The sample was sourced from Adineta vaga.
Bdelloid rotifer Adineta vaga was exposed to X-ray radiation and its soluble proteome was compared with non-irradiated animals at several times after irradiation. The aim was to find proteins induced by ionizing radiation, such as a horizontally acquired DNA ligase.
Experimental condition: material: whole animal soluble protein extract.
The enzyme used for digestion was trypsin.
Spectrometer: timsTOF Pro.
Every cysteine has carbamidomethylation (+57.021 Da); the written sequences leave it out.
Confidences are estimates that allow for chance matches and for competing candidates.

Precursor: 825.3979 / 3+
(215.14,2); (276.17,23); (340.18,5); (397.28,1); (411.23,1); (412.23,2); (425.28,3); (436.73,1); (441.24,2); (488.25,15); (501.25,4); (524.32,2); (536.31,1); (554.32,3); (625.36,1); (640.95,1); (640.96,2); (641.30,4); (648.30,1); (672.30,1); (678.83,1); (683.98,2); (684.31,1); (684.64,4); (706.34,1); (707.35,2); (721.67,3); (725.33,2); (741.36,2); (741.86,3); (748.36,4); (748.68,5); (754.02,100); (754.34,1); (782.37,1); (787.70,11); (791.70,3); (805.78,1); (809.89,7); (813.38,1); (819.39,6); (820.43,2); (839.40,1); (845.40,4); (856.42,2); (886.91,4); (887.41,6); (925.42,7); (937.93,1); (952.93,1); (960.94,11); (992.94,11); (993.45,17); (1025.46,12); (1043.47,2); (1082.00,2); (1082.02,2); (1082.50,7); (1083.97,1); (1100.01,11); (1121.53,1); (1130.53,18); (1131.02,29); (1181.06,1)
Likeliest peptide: LTPLEACAHAFFDELRDPDTR
Est. probability: 0.99
Could also be: n/a
Calculated monoisotopic mass: 2473.1696 Da | Explained intensity: 75% | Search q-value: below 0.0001 | Residues the ladder does not order: A10-D13, L15-D17, P18-D19, T20-R21
Ions assigned:
(215.14,2) <b2+>; (276.17,23) <y2+>; (340.18,5) <internal PLE>; (397.28,1) <a4+>; (411.23,1) <internal PLEA>; (412.23,2) <n/a>; (425.28,3) <b4+>; (436.73,1) <y7++>; (441.24,2) <internal TPLE>; (488.25,15) <y4+>; (501.25,4) <y8++>; (524.32,2) <n/a>; (536.31,1) <b5-H2O+>; (554.32,3) <b5+>; (625.36,1) <b6+>; (640.95,1) <n/a>; (640.96,2) <n/a>; (641.30,4) <n/a>; (648.30,1) <n/a>; (672.30,1) <n/a>; (678.83,1) <n/a>; (683.98,2) <n/a>; (684.31,1) <n/a>; (684.64,4) <n/a>; (706.34,1) <n/a>; (707.35,2) <n/a>; (721.67,3) <y18+++>; (725.33,2) <n/a>; (741.36,2) <y12++>; (741.86,3) <y12++ iso1>; (748.36,4) <n/a>; (748.68,5) <n/a>; (754.02,100) <y19+++>; (754.34,1) <n/a>; (782.37,1) <n/a>; (787.70,11) <y20+++>; (791.70,3) <n/a>; (805.78,1) <n/a>; (809.89,7) <y13++>; (813.38,1) <n/a>; (819.39,6) <p-H2O+++>; (820.43,2) <n/a>; (839.40,1) <n/a>; (845.40,4) <y14++>; (856.42,2) <b8+>; (886.91,4) <n/a>; (887.41,6) <n/a>; (925.42,7) <y15++>; (937.93,1) <n/a>; (952.93,1) <n/a>; (960.94,11) <y16++>; (992.94,11) <n/a>; (993.45,17) <n/a>; (1025.46,12) <y17++>; (1043.47,2) <n/a>; (1082.00,2) <y18++>; (1082.02,2) <n/a>; (1082.50,7) <n/a>; (1083.97,1) <n/a>; (1100.01,11) <b19++>; (1121.53,1) <y19-H2O++>; (1130.53,18) <y19++>; (1131.02,29) <y19++ iso1>; (1181.06,1) <y20++>